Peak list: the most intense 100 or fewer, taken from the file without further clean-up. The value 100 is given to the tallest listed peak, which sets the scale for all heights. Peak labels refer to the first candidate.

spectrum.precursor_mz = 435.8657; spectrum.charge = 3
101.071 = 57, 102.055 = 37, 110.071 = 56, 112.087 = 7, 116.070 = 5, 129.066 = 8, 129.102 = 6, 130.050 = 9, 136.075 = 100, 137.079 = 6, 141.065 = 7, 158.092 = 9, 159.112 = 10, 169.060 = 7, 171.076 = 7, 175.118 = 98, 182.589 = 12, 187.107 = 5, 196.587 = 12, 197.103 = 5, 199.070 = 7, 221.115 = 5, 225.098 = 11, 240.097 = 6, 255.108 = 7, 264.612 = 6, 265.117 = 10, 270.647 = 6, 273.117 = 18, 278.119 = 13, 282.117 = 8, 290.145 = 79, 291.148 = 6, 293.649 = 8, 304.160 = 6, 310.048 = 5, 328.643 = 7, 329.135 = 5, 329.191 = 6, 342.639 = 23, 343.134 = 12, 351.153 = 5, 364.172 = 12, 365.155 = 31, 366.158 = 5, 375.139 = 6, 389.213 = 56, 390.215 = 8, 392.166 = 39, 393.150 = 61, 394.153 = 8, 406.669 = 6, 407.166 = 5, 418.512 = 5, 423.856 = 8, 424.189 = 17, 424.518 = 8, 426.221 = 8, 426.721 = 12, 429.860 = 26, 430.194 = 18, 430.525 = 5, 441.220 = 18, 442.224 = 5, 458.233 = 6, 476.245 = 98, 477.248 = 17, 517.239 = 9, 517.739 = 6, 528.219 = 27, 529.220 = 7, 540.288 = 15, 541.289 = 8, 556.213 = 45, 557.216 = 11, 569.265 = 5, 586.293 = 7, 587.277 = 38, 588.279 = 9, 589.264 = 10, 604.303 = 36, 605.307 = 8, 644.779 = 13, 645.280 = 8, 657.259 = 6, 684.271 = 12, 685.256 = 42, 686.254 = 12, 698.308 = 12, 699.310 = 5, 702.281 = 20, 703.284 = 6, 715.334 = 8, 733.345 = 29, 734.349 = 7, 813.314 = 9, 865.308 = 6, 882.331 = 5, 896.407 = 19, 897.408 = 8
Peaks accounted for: 175.118 y1 +R, 290.145 y2 +D, 389.213 y3 +V, 476.245 y4 +S, 604.303 y5 +Q, 733.345 y6 +E, 896.407 y7 +Y, 517.239 y8++ +H, 589.264 y10++ +GS, 273.117 b3 +QGS, 702.281 b6 +HYE, 458.233 y4-H2O, 586.293 y5-H2O, 587.277 y5-NH3, 293.649 y5-H2O++, 715.334 y6-H2O, 169.060 b2-NH3, 255.108 b3-H2O, 392.166 b4-H2O, 393.150 b4-NH3, 196.587 b4-H2O++, 556.213 b5-NH3, 278.119 b5-H2O++, 684.271 b6-H2O, 685.256 b6-NH3, 342.639 b6-H2O++, 343.134 b6-NH3++, 813.314 b7-NH3, 406.669 b7-H2O++, 101.071 a1, 158.092 a2, 429.860 prec-H2O+++, 159.112 int. SV-CO, 187.107 int. SV, 197.103 int. SH-CO, 225.098 int. SH, 282.117 int. GSH, 430.194 int. QSVD, 102.055 imm E, 110.071 imm H, 112.087 imm R-NH3, 136.075 imm Y, 137.079 imm Y isotope, 291.148 y2 isotope, 390.215 y3 isotope, 394.153 b4-NH3 isotope, 407.166 b7-H2O++ isotope, 477.248 y4 isotope, 517.739 y8++ isotope, 557.216 b5-NH3 isotope, 588.279 y5-NH3 isotope, 605.307 y5 isotope, 686.254 b6-NH3 isotope, 703.284 b6 isotope, 734.349 y6 isotope, 897.408 y7 isotope
Assignment: QGSHYEQSVDR
Certainty: near certain
Modifications: none
Theoretical neutral mass: 1304.5745 Da
Cleavages seen: 9 of 10
Species: Homo sapiens
Measured neutral mass: 1304.575 Da

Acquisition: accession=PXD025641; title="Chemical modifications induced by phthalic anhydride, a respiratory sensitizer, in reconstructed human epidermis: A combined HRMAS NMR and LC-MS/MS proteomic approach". The biological source of the sample is Homo sapiens. Sample conditions: material: reconstructed human epidermis. The enzyme used for digestion was trypsin. The experiment used Q Exactive HF as its mass spectrometer.